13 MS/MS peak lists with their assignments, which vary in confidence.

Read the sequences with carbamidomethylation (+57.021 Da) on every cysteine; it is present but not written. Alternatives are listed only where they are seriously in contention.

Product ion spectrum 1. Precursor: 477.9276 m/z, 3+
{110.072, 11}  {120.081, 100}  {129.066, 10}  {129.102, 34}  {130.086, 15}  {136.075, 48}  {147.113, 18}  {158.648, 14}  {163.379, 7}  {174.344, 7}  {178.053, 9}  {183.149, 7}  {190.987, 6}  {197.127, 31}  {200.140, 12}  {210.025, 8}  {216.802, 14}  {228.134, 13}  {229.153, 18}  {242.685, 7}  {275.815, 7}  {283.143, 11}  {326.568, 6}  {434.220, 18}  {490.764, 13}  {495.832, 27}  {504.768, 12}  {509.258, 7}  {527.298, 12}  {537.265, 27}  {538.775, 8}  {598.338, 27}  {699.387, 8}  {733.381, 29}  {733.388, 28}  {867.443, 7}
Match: KGMPIATPVFDGAK - 90%
Precursor error: +1.3 ppm
Explained intensity: 44%
Source protein: DNA-directed RNA polymerase subunit beta (rpoB, P0A8V4)
Fragment annotation:
{110.072, 11}(none)  {120.081, 100}(imm F)  {129.066, 10}(none)  {129.102, 34}(y1-H2O)  {130.086, 15}(y1-NH3)  {136.075, 48}(none)  {147.113, 18}(y1)  {158.648, 14}(none)  {163.379, 7}(none)  {174.344, 7}(none)  {178.053, 9}(none)  {183.149, 7}(none)  {190.987, 6}(none)  {197.127, 31}(none)  {200.140, 12}(y2-H2O)  {210.025, 8}(none)  {216.802, 14}(none)  {228.134, 13}(none)  {229.153, 18}(none)  {242.685, 7}(none)  {275.815, 7}(none)  {283.143, 11}(none)  {326.568, 6}(none)  {434.220, 18}(none)  {490.764, 13}(none)  {495.832, 27}(none)  {504.768, 12}(none)  {509.258, 7}(none)  {527.298, 12}(b5)  {537.265, 27}(y5)  {538.775, 8}(none)  {598.338, 27}(b6)  {699.387, 8}(b7)  {733.381, 29}(none)  {733.388, 28}(y7)  {867.443, 7}(none)

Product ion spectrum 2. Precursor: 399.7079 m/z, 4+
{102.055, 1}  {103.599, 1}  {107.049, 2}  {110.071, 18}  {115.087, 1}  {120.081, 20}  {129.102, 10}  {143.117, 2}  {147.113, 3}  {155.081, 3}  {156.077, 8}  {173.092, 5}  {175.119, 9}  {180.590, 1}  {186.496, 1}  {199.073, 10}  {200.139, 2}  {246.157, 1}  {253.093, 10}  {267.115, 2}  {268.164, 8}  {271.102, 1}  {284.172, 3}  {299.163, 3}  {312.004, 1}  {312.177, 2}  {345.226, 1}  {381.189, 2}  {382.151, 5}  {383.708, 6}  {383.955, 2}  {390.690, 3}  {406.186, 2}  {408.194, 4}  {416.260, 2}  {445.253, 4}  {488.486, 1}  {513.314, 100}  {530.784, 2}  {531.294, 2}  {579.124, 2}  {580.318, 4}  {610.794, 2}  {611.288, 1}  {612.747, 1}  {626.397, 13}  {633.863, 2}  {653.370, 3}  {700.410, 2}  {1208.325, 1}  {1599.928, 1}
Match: M(+15.99)FAAVGNHVVELHR - 90%
Precursor error: -0.8 ppm
Explained intensity: 24%
Source protein: Ribosomal small subunit pseudouridine synthase A (rsuA, P0AA45)
Fragment annotation:
{102.055, 1}(imm E)  {103.599, 1}(none)  {107.049, 2}(none)  {110.071, 18}(imm H)  {115.087, 1}(none)  {120.081, 20}(imm F)  {129.102, 10}(none)  {143.117, 2}(none)  {147.113, 3}(none)  {155.081, 3}(none)  {156.077, 8}(none)  {173.092, 5}(none)  {175.119, 9}(y1)  {180.590, 1}(none)  {186.496, 1}(none)  {199.073, 10}(none)  {200.139, 2}(none)  {246.157, 1}(none)  {253.093, 10}(none)  {267.115, 2}(a2)  {268.164, 8}(none)  {271.102, 1}(none)  {284.172, 3}(none)  {299.163, 3}(none)  {312.004, 1}(none)  {312.177, 2}(y2)  {345.226, 1}(none)  {381.189, 2}(none)  {382.151, 5}(none)  {383.708, 6}(p-CH4SO^4)  {383.955, 2}(p-CH4SO^4 13C)  {390.690, 3}(none)  {406.186, 2}(none)  {408.194, 4}(none)  {416.260, 2}(none)  {445.253, 4}(y7^2)  {488.486, 1}(none)  {513.314, 100}(none)  {530.784, 2}(y9^2)  {531.294, 2}(none)  {579.124, 2}(none)  {580.318, 4}(y10^2)  {610.794, 2}(none)  {611.288, 1}(none)  {612.747, 1}(none)  {626.397, 13}(none)  {633.863, 2}(none)  {653.370, 3}(y5)  {700.410, 2}(none)  {1208.325, 1}(none)  {1599.928, 1}(none)

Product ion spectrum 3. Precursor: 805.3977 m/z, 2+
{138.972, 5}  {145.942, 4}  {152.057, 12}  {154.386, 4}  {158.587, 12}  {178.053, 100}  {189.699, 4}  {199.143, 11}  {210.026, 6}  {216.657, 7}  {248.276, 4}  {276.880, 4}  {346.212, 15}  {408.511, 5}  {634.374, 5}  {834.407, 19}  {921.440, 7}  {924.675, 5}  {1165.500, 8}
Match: VVFVDESPM(+15.99)AVASSR - 90%
Precursor error: -0.6 ppm
Explained intensity: 25%
Source protein: Ribosomal RNA large subunit methyltransferase G (rlmG, Q8XAK8)
Fragment annotation:
{138.972, 5}(none)  {145.942, 4}(none)  {152.057, 12}(none)  {154.386, 4}(none)  {158.587, 12}(none)  {178.053, 100}(none)  {189.699, 4}(none)  {199.143, 11}(b2)  {210.026, 6}(none)  {216.657, 7}(none)  {248.276, 4}(none)  {276.880, 4}(none)  {346.212, 15}(b3)  {408.511, 5}(none)  {634.374, 5}(none)  {834.407, 19}(y8)  {921.440, 7}(y9)  {924.675, 5}(none)  {1165.500, 8}(y11)

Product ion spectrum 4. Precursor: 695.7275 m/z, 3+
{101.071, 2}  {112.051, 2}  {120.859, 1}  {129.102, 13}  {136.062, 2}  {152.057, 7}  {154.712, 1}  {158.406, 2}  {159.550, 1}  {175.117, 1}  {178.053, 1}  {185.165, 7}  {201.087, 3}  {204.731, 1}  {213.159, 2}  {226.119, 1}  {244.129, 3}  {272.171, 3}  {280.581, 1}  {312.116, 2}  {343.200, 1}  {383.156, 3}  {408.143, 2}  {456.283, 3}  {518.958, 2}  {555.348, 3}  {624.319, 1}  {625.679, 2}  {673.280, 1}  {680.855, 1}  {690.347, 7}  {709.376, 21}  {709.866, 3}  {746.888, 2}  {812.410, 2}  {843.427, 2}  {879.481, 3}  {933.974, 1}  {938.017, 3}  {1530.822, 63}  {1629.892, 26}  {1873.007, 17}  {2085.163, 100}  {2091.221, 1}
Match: LVDKVIGITNEEAISTARR - 90%
Precursor error: +0.8 ppm
Explained intensity: 78%
Source protein: Cysteine synthase A (cysK, P0ABK6)
Fragment annotation:
{101.071, 2}(none)  {112.051, 2}(none)  {120.859, 1}(none)  {129.102, 13}(none)  {136.062, 2}(none)  {152.057, 7}(none)  {154.712, 1}(none)  {158.406, 2}(none)  {159.550, 1}(none)  {175.117, 1}(y1)  {178.053, 1}(none)  {185.165, 7}(a2)  {201.087, 3}(EA internal)  {204.731, 1}(none)  {213.159, 2}(b2)  {226.119, 1}(none)  {244.129, 3}(DK internal)  {272.171, 3}(none)  {280.581, 1}(none)  {312.116, 2}(none)  {343.200, 1}(VDK internal)  {383.156, 3}(none)  {408.143, 2}(none)  {456.283, 3}(b4)  {518.958, 2}(none)  {555.348, 3}(b5)  {624.319, 1}(y11^2)  {625.679, 2}(none)  {673.280, 1}(none)  {680.855, 1}(y12^2)  {690.347, 7}(none)  {709.376, 21}(y13^2)  {709.866, 3}(none)  {746.888, 2}(none)  {812.410, 2}(none)  {843.427, 2}(none)  {879.481, 3}(y16^2)  {933.974, 1}(none)  {938.017, 3}(none)  {1530.822, 63}(y14)  {1629.892, 26}(y15)  {1873.007, 17}(y17)  {2085.163, 100}(p)  {2091.221, 1}(none)

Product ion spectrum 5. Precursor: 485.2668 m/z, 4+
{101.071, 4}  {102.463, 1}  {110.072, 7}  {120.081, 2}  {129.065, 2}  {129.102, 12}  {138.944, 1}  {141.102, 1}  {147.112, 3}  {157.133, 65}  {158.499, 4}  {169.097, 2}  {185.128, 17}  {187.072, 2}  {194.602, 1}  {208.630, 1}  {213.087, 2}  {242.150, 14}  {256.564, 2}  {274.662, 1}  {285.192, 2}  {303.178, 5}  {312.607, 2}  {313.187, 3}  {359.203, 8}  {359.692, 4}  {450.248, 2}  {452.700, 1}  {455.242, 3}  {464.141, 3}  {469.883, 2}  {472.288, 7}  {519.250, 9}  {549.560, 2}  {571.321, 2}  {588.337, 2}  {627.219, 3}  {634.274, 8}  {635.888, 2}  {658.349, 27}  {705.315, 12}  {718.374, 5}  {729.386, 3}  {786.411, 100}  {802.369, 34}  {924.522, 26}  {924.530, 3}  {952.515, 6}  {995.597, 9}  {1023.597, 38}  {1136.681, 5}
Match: KRIVQSPDVIPADSEAGR - 90%
Precursor error: +2.6 ppm
Explained intensity: 31%
Source protein: Protein YdgH (ydgH, P76177)
Fragment annotation:
{101.071, 4}(imm Q)  {102.463, 1}(none)  {110.072, 7}(none)  {120.081, 2}(none)  {129.065, 2}(none)  {129.102, 12}(none)  {138.944, 1}(none)  {141.102, 1}(none)  {147.112, 3}(none)  {157.133, 65}(none)  {158.499, 4}(none)  {169.097, 2}(none)  {185.128, 17}(none)  {187.072, 2}(none)  {194.602, 1}(none)  {208.630, 1}(none)  {213.087, 2}(none)  {242.150, 14}(none)  {256.564, 2}(none)  {274.662, 1}(none)  {285.192, 2}(none)  {303.178, 5}(y3)  {312.607, 2}(none)  {313.187, 3}(none)  {359.203, 8}(none)  {359.692, 4}(none)  {450.248, 2}(none)  {452.700, 1}(none)  {455.242, 3}(none)  {464.141, 3}(none)  {469.883, 2}(none)  {472.288, 7}(none)  {519.250, 9}(y5)  {549.560, 2}(none)  {571.321, 2}(none)  {588.337, 2}(none)  {627.219, 3}(none)  {634.274, 8}(y6)  {635.888, 2}(none)  {658.349, 27}(none)  {705.315, 12}(y7)  {718.374, 5}(none)  {729.386, 3}(none)  {786.411, 100}(none)  {802.369, 34}(y8)  {924.522, 26}(b8)  {924.530, 3}(none)  {952.515, 6}(none)  {995.597, 9}(a9)  {1023.597, 38}(b9)  {1136.681, 5}(b10)

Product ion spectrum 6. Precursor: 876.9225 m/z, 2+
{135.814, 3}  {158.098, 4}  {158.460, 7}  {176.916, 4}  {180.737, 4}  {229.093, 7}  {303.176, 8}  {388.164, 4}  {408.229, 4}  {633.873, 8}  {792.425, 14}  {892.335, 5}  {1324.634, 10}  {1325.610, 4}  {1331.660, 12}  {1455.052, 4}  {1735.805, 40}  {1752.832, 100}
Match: NNSLSQEVQNAQHQR - 60%; none of these - 40%
Fragment annotation:
{135.814, 3}(none)  {158.098, 4}(none)  {158.460, 7}(none)  {176.916, 4}(none)  {180.737, 4}(none)  {229.093, 7}(b2)  {303.176, 8}(y2)  {388.164, 4}(none)  {408.229, 4}(none)  {633.873, 8}(none)  {792.425, 14}(none)  {892.335, 5}(none)  {1324.634, 10}(y11)  {1325.610, 4}(none)  {1331.660, 12}(none)  {1455.052, 4}(none)  {1735.805, 40}(none)  {1752.832, 100}(p)

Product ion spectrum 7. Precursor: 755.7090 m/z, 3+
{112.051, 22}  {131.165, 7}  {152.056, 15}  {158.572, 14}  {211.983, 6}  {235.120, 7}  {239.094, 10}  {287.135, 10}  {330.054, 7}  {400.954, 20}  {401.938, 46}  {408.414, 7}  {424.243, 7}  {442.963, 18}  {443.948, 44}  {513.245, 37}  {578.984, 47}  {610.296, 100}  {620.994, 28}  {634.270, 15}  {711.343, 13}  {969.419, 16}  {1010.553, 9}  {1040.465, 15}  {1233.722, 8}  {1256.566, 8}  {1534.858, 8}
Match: LKASQPSNIASQAEETPPPHY - 90%
Precursor error: -1.0 ppm
Explained intensity: 37%
Source protein: Protein SlyX (slyX, P0A8R6)
Fragment annotation:
{112.051, 22}(none)  {131.165, 7}(none)  {152.056, 15}(none)  {158.572, 14}(none)  {211.983, 6}(none)  {235.120, 7}(none)  {239.094, 10}(none)  {287.135, 10}(ASQ internal)  {330.054, 7}(none)  {400.954, 20}(none)  {401.938, 46}(none)  {408.414, 7}(none)  {424.243, 7}(none)  {442.963, 18}(none)  {443.948, 44}(none)  {513.245, 37}(y4)  {578.984, 47}(none)  {610.296, 100}(y5)  {620.994, 28}(none)  {634.270, 15}(none)  {711.343, 13}(y6)  {969.419, 16}(y8)  {1010.553, 9}(b10)  {1040.465, 15}(y9)  {1233.722, 8}(none)  {1256.566, 8}(none)  {1534.858, 8}(none)

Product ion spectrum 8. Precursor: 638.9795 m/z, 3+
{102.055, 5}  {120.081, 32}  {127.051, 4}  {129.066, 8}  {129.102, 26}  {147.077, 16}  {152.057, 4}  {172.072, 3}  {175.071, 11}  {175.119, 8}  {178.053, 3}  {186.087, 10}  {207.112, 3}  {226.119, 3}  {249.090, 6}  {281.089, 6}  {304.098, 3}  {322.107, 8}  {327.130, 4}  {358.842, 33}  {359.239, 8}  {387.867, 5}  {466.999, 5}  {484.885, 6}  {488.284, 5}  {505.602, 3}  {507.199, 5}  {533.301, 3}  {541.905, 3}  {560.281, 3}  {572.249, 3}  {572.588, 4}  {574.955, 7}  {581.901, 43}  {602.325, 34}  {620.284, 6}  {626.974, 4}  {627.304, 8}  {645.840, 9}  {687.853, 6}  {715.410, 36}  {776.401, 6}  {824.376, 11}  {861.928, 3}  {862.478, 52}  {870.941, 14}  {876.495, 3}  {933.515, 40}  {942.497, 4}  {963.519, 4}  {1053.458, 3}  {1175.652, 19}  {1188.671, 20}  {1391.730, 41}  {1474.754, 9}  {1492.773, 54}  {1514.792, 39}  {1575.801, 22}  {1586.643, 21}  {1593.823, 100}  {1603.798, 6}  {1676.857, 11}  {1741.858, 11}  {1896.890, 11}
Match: SSM(+15.99)TTTDNKAFLNELAR - 99%
Precursor error: +0.7 ppm
Explained intensity: 61%
Source protein: Quinone-dependent D-lactate dehydrogenase (dld, P06149)
Fragment annotation:
{102.055, 5}(imm E)  {120.081, 32}(imm F)  {127.051, 4}(none)  {129.066, 8}(none)  {129.102, 26}(none)  {147.077, 16}(a2)  {152.057, 4}(none)  {172.072, 3}(none)  {175.071, 11}(b2)  {175.119, 8}(y1)  {178.053, 3}(none)  {186.087, 10}(none)  {207.112, 3}(none)  {226.119, 3}(none)  {249.090, 6}(M(+15.99)T internal)  {281.089, 6}(none)  {304.098, 3}(b3-H2O)  {322.107, 8}(b3)  {327.130, 4}(none)  {358.842, 33}(none)  {359.239, 8}(y3)  {387.867, 5}(none)  {466.999, 5}(none)  {484.885, 6}(none)  {488.284, 5}(y4)  {505.602, 3}(none)  {507.199, 5}(none)  {533.301, 3}(none)  {541.905, 3}(none)  {560.281, 3}(none)  {572.249, 3}(none)  {572.588, 4}(none)  {574.955, 7}(none)  {581.901, 43}(none)  {602.325, 34}(y5)  {620.284, 6}(none)  {626.974, 4}(none)  {627.304, 8}(none)  {645.840, 9}(y11^2)  {687.853, 6}(y12-NH3^2)  {715.410, 36}(y6)  {776.401, 6}(none)  {824.376, 11}(none)  {861.928, 3}(y15-H2O^2)  {862.478, 52}(y7)  {870.941, 14}(y15^2)  {876.495, 3}(none)  {933.515, 40}(y8)  {942.497, 4}(none)  {963.519, 4}(none)  {1053.458, 3}(b10)  {1175.652, 19}(y10)  {1188.671, 20}(none)  {1391.730, 41}(y12)  {1474.754, 9}(y13-H2O)  {1492.773, 54}(y13)  {1514.792, 39}(none)  {1575.801, 22}(y14-H2O)  {1586.643, 21}(none)  {1593.823, 100}(y14)  {1603.798, 6}(none)  {1676.857, 11}(y15-CH4SO)  {1741.858, 11}(none)  {1896.890, 11}(none)

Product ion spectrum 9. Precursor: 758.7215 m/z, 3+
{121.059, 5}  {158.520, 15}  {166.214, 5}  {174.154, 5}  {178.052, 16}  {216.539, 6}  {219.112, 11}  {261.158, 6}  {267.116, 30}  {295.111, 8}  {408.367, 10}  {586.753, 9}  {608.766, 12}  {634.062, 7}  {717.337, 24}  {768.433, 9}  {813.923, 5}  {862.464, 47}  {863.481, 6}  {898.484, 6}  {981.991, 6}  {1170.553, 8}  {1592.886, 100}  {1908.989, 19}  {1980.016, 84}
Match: YMANAMGPEGVRVNAISAGPIR - 60%; none of these - 40%
Fragment annotation:
{121.059, 5}(none)  {158.520, 15}(none)  {166.214, 5}(none)  {174.154, 5}(none)  {178.052, 16}(none)  {216.539, 6}(none)  {219.112, 11}(none)  {261.158, 6}(none)  {267.116, 30}(a2)  {295.111, 8}(b2)  {408.367, 10}(none)  {586.753, 9}(none)  {608.766, 12}(none)  {634.062, 7}(none)  {717.337, 24}(none)  {768.433, 9}(y15^2)  {813.923, 5}(none)  {862.464, 47}(y17^2)  {863.481, 6}(none)  {898.484, 6}(none)  {981.991, 6}(none)  {1170.553, 8}(none)  {1592.886, 100}(y16)  {1908.989, 19}(y19)  {1980.016, 84}(y20)

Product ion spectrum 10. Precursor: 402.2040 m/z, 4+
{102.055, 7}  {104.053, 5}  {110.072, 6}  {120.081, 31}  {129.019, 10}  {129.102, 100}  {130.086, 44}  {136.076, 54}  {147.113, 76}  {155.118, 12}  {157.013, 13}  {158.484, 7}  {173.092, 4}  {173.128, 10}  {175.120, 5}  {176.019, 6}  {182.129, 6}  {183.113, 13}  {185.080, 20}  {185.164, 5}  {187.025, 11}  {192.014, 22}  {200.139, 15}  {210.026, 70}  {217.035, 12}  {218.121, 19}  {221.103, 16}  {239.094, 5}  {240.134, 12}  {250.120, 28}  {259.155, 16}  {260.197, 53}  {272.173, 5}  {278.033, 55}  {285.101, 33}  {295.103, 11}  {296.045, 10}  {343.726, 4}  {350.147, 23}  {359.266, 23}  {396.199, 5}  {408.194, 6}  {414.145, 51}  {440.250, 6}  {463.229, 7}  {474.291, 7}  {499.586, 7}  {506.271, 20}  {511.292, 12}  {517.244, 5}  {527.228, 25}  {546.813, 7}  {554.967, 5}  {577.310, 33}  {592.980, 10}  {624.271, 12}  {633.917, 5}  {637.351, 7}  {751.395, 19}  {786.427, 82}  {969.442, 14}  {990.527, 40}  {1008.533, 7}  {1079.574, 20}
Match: M(+15.99)HELAEKNYDVIK - 99%
Precursor error: +0.0 ppm
Explained intensity: 51%
Source protein: Threonine--tRNA ligase (thrS, Q8XE27)
Fragment annotation:
{102.055, 7}(imm E)  {104.053, 5}(imm M)  {110.072, 6}(imm H)  {120.081, 31}(none)  {129.019, 10}(none)  {129.102, 100}(y1-H2O)  {130.086, 44}(y1-NH3)  {136.076, 54}(imm Y)  {147.113, 76}(y1)  {155.118, 12}(none)  {157.013, 13}(none)  {158.484, 7}(none)  {173.092, 4}(none)  {173.128, 10}(none)  {175.120, 5}(none)  {176.019, 6}(none)  {182.129, 6}(none)  {183.113, 13}(none)  {185.080, 20}(none)  {185.164, 5}(none)  {187.025, 11}(none)  {192.014, 22}(none)  {200.139, 15}(none)  {210.026, 70}(none)  {217.035, 12}(none)  {218.121, 19}(none)  {221.103, 16}(b2-CH4SO)  {239.094, 5}(none)  {240.134, 12}(none)  {250.120, 28}(none)  {259.155, 16}(none)  {260.197, 53}(y2)  {272.173, 5}(none)  {278.033, 55}(none)  {285.101, 33}(b2)  {295.103, 11}(none)  {296.045, 10}(none)  {343.726, 4}(none)  {350.147, 23}(b3-CH4SO)  {359.266, 23}(y3)  {396.199, 5}(none)  {408.194, 6}(none)  {414.145, 51}(b3)  {440.250, 6}(y7^2)  {463.229, 7}(b4-CH4SO)  {474.291, 7}(y4)  {499.586, 7}(none)  {506.271, 20}(none)  {511.292, 12}(none)  {517.244, 5}(none)  {527.228, 25}(b4)  {546.813, 7}(none)  {554.967, 5}(none)  {577.310, 33}(none)  {592.980, 10}(none)  {624.271, 12}(b10^2)  {633.917, 5}(none)  {637.351, 7}(y5)  {751.395, 19}(y6)  {786.427, 82}(none)  {969.442, 14}(b8)  {990.527, 40}(y8-H2O)  {1008.533, 7}(y8)  {1079.574, 20}(y9)

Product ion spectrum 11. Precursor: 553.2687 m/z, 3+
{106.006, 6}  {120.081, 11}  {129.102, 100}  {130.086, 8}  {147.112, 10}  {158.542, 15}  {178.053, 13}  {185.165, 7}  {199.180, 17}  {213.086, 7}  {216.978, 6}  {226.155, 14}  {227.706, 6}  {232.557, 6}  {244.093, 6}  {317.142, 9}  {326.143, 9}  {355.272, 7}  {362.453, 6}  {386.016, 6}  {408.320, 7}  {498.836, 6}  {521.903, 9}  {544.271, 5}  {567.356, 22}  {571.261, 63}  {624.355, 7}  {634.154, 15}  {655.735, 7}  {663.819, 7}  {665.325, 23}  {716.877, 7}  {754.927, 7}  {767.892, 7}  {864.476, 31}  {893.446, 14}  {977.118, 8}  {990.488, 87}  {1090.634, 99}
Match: GGRDQGPPDLDDIFR - 90%
Precursor error: -0.8 ppm
Explained intensity: 30%
Source protein: Protein HflK (hflK, P0ABC8)
Fragment annotation:
{106.006, 6}(none)  {120.081, 11}(imm F)  {129.102, 100}(none)  {130.086, 8}(none)  {147.112, 10}(none)  {158.542, 15}(none)  {178.053, 13}(none)  {185.165, 7}(none)  {199.180, 17}(none)  {213.086, 7}(none)  {216.978, 6}(none)  {226.155, 14}(none)  {227.706, 6}(none)  {232.557, 6}(none)  {244.093, 6}(none)  {317.142, 9}(none)  {326.143, 9}(b7-NH3^2)  {355.272, 7}(none)  {362.453, 6}(none)  {386.016, 6}(none)  {408.320, 7}(none)  {498.836, 6}(none)  {521.903, 9}(none)  {544.271, 5}(y9^2)  {567.356, 22}(none)  {571.261, 63}(b6)  {624.355, 7}(none)  {634.154, 15}(none)  {655.735, 7}(none)  {663.819, 7}(none)  {665.325, 23}(y5)  {716.877, 7}(none)  {754.927, 7}(none)  {767.892, 7}(none)  {864.476, 31}(none)  {893.446, 14}(y7)  {977.118, 8}(none)  {990.488, 87}(y8)  {1090.634, 99}(none)

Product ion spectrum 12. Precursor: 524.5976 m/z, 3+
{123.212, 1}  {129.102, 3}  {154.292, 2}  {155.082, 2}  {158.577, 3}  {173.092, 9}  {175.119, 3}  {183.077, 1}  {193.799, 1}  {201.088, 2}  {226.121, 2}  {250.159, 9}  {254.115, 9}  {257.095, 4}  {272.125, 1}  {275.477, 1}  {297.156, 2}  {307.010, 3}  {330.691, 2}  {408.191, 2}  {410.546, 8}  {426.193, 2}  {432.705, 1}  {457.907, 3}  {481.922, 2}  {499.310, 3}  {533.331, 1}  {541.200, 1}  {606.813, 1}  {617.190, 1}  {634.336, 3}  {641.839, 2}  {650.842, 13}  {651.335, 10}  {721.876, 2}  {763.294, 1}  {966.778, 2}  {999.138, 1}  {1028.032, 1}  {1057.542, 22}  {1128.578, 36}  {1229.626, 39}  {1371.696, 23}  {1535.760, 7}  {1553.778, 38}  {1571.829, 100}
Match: EAAATAGEKEDAPRR - 99%
Precursor error: +0.7 ppm
Explained intensity: 45%
Source protein: RNA chaperone ProQ (proQ, P45577)
Fragment annotation:
{123.212, 1}(none)  {129.102, 3}(none)  {154.292, 2}(none)  {155.082, 2}(none)  {158.577, 3}(none)  {173.092, 9}(a2)  {175.119, 3}(y1)  {183.077, 1}(b2-H2O)  {193.799, 1}(none)  {201.088, 2}(b2)  {226.121, 2}(none)  {250.159, 9}(y4^2)  {254.115, 9}(b3-H2O)  {257.095, 4}(none)  {272.125, 1}(b3)  {275.477, 1}(none)  {297.156, 2}(none)  {307.010, 3}(none)  {330.691, 2}(none)  {408.191, 2}(none)  {410.546, 8}(none)  {426.193, 2}(none)  {432.705, 1}(none)  {457.907, 3}(y13^3)  {481.922, 2}(none)  {499.310, 3}(y4)  {533.331, 1}(none)  {541.200, 1}(none)  {606.813, 1}(none)  {617.190, 1}(none)  {634.336, 3}(none)  {641.839, 2}(none)  {650.842, 13}(y12^2)  {651.335, 10}(none)  {721.876, 2}(y14^2)  {763.294, 1}(none)  {966.778, 2}(none)  {999.138, 1}(none)  {1028.032, 1}(none)  {1057.542, 22}(y9)  {1128.578, 36}(y10)  {1229.626, 39}(y11)  {1371.696, 23}(y13)  {1535.760, 7}(none)  {1553.778, 38}(none)  {1571.829, 100}(none)

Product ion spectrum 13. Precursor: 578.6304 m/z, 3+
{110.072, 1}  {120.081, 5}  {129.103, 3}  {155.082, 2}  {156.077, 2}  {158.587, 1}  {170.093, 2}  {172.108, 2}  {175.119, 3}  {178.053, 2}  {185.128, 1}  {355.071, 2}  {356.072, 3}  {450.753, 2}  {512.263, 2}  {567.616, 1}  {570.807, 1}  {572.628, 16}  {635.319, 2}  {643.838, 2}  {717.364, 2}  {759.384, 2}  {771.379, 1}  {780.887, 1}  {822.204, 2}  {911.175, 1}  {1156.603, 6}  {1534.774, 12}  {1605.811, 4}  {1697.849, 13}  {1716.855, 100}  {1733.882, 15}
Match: QATFEEMIARRPER - 90%
Precursor error: +0.9 ppm
Explained intensity: 25%
Source protein: Large ribosomal subunit protein uL13 (rplM, P0AA12)
Fragment annotation:
{110.072, 1}(none)  {120.081, 5}(imm F)  {129.103, 3}(none)  {155.082, 2}(none)  {156.077, 2}(none)  {158.587, 1}(none)  {170.093, 2}(none)  {172.108, 2}(a2)  {175.119, 3}(y1)  {178.053, 2}(none)  {185.128, 1}(none)  {355.071, 2}(none)  {356.072, 3}(none)  {450.753, 2}(none)  {512.263, 2}(y12^3)  {567.616, 1}(none)  {570.807, 1}(y9-NH3^2)  {572.628, 16}(p-H2O^3)  {635.319, 2}(y10-NH3^2)  {643.838, 2}(y10^2)  {717.364, 2}(y11^2)  {759.384, 2}(y12-NH3^2)  {771.379, 1}(b13-H2O^2)  {780.887, 1}(none)  {822.204, 2}(none)  {911.175, 1}(none)  {1156.603, 6}(none)  {1534.774, 12}(y12)  {1605.811, 4}(y13)  {1697.849, 13}(none)  {1716.855, 100}(none)  {1733.882, 15}(none)

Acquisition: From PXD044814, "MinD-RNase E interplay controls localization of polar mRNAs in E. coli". The sample comes from Escherichia coli. The peptides result from digestion with trypsin. What were the spectra measured on? Q Exactive Plus. Multiply charged fragments may be listed at their singly charged m/z, since the data were charge-deconvoluted.